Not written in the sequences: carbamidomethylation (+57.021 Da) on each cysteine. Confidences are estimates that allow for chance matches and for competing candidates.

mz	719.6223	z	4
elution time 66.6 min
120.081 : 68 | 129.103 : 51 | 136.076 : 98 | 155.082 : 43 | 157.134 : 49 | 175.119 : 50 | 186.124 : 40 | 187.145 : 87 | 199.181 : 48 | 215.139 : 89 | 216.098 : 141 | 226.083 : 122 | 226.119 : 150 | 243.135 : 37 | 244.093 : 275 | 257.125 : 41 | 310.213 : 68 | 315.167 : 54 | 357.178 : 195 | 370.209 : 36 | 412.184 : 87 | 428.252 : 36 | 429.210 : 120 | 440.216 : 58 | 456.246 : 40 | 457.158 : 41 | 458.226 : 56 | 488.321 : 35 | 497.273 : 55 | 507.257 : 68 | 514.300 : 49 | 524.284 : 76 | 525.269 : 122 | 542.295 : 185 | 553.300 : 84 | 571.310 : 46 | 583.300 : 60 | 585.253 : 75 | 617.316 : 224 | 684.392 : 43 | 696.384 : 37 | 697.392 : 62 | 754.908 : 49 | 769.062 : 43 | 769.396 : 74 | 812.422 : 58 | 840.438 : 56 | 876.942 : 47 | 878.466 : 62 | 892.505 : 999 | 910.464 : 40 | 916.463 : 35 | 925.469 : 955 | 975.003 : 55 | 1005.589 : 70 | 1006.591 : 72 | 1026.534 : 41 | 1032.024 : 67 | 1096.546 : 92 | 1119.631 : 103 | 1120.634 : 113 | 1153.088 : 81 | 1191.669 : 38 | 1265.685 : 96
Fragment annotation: y1 175.119, int. LT-CO 187.145, int. LT 215.139, a2 216.098, b2-H2O 226.083, int. EL 243.135, b2 244.093, b3 357.178, b4-H2O 440.216, int. IENV 456.246, int. PEDD 457.158, b4 458.226, y4 488.321, b5-H2O 553.300, b5 571.310, int. PEDDK 585.253, y16³⁺ 617.316, b6 684.392, y12²⁺ 697.392, y13²⁺ 754.908, y20³⁺ 769.062, y20³⁺ isotope 769.396, y14²⁺ 812.422, y22³⁺ 840.438, y15²⁺ 876.942, y16-H2O²⁺ 916.463, y16²⁺ 925.469, y17²⁺ 975.003, y18²⁺ 1032.024, y19²⁺ 1096.546, y20²⁺ 1153.088, y11 1265.685
Peptide call: NELTIIENVPEDDKPHSDELVSIIR [99%]
Calculated mass: 2874.4611 Da
Precursor mass error: -0.3 ppm
Bond coverage: 15 of 24
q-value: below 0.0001
Order not fixed by the main ion series: N1-E2, P15-V21, S22-I24

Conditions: Protein cleavage by trypsin. Fragmentation was carried out by HCD, with Orbitrap Fusion Lumos as the instrument.